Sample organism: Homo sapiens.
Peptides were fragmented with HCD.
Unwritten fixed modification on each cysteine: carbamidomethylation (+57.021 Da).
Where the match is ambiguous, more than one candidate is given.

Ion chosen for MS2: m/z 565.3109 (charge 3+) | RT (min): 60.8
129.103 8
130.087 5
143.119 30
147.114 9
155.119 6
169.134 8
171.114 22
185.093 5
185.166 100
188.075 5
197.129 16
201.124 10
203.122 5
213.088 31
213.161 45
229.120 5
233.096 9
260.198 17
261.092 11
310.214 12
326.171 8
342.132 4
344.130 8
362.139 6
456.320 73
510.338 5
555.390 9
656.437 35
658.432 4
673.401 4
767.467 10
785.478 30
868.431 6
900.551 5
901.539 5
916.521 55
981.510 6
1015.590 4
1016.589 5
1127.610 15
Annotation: 456.32 = y4; 916.52 = y8; 656.44 = y6; 785.48 = y7; 260.20 = y2; 310.21 = internal-PVL; 767.47 = y7-H2O; 555.39 = y5; 147.11 = y1; 344.13 = internal-MET-H2O; 129.10 = y1-H2O; 362.14 = internal-MET; 1016.59 = y9 isotope; 130.09 = y1-NH3; 1015.59 = y9
Top hit: [Carbamyl]-EQHKIVMETVPVLK
Probability correct: 0.90
Lower-ranked matches: none found
Modified residues: carbamylation on the N-terminus
Elemental formula: C75H128N20O22S
Precursor error: -7.3 ppm
Protein: NF-kappa-B essential modulator (IKBKG, Q9Y6K9)
Location: 289-302
Order taken from the database: E1-I5, P11-V12